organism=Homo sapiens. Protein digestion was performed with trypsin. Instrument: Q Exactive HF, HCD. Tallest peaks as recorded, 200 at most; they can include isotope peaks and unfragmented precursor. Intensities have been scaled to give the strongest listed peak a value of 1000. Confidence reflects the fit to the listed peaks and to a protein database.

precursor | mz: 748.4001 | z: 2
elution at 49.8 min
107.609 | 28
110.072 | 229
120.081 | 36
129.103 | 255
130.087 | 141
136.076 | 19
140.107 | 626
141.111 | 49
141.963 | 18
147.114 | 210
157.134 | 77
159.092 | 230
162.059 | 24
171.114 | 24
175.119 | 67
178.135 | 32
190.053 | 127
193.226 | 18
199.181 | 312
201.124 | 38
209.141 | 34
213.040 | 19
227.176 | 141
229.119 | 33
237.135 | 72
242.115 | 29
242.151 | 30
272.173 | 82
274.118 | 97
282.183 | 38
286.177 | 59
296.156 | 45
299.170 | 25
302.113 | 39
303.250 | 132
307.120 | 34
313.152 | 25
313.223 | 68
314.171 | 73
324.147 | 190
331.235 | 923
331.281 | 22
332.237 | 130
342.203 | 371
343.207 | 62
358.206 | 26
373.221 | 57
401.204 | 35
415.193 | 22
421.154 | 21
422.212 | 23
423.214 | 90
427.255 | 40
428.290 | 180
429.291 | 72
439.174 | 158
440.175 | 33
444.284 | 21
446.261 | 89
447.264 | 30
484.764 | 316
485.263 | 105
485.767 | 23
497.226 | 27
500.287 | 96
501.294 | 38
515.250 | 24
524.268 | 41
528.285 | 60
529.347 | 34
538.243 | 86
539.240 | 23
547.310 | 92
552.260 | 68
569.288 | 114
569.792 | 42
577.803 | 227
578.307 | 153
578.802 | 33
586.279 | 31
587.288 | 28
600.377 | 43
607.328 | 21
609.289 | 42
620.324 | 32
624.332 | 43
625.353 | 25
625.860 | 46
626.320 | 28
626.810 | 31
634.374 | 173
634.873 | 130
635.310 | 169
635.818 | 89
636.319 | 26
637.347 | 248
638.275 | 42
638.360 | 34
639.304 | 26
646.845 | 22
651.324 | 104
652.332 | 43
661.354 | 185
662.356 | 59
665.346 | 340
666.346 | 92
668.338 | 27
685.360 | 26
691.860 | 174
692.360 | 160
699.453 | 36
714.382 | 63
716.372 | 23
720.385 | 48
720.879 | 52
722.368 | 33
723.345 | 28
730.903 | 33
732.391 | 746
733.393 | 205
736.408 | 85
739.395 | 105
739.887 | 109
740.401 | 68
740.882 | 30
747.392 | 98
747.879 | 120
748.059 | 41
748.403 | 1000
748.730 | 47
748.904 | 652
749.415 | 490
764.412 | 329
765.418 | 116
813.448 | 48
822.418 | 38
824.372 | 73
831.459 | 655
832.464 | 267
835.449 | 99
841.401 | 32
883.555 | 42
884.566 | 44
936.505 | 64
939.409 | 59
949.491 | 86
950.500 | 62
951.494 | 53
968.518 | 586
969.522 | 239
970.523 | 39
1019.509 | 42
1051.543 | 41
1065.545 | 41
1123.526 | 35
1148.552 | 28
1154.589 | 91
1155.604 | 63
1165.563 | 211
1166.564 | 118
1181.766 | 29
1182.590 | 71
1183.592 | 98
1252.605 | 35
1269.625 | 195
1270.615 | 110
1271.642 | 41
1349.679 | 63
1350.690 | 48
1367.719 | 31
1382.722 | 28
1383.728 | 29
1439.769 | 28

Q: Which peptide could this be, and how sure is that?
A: ILDWHVANTDK(prop)K (90%)

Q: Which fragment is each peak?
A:
147.114 → y1
331.235 → y2
446.261 → y3
547.310 → y4
661.354 → y5
732.391 → y6
831.459 → y7
968.518 → y8
484.764 → y8 2+
1154.589 → y9
577.803 → y9 2+
1269.625 → y10
635.310 → y10 2+
1382.722 → y11
691.860 → y11 2+
227.176 → b2
342.203 → b3
528.285 → b4
665.346 → b5
764.412 → b6
835.449 → b7
949.491 → b8
1165.563 → b10
1349.679 → b11
129.103 → y1-H2O
130.087 → y1-NH3
313.223 → y2-H2O
714.382 → y6-H2O
813.448 → y7-H2O
569.288 → y9-NH3 2+
1252.605 → y10-NH3
626.810 → y10-NH3 2+
199.181 → a2
500.287 → a4
637.347 → a5
739.395 → precursor-H2O 2+
739.887 → precursor-NH3 2+
748.403 → precursor 2+
171.114 → internal VA
201.124 → internal LD-CO
209.141 → internal HV-CO
229.119 → internal LD
237.135 → internal HV
274.118 → internal DW-CO
302.113 → internal DW
324.147 → internal WH
401.204 → internal TDK(prop)
423.214 → internal WHV
439.174 → internal DWH
515.250 → internal NTDK(prop)
538.243 → internal DWHV
552.260 → internal LDWH
110.072 → immonium H
159.092 → immonium W
332.237 → y2 13C
343.207 → b3 13C
440.175 → internal DWH 13C
447.264 → y3 13C
485.263 → y8 2+ 13C
485.767 → y8 2+ 13C2
501.294 → a4 13C
569.792 → y9-NH3 2+ 13C
578.307 → y9 2+ 13C
662.356 → y5 13C
666.346 → b5 13C
692.360 → y11 2+ 13C
733.393 → y6 13C
748.904 → precursor 2+ 13C
765.418 → b6 13C
832.464 → y7 13C
950.500 → b8 13C
969.522 → y8 13C
970.523 → y8 13C2
1166.564 → b10 13C
1350.690 → b11 13C
1383.728 → y11 13C

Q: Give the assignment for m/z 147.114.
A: You are looking at y1 at m/z 147.114, which corresponds to the last residue (K), charge 1+.

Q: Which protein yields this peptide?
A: Transaldolase (TALDO1, P37837), residues 193 to 204.

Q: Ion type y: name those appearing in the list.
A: y1, y2, y3, y4, y5, y6, y7, y8, y9, y10 and y11.

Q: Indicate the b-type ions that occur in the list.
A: b2, b3, b4, b5, b6, b7, b8, b10 and b11.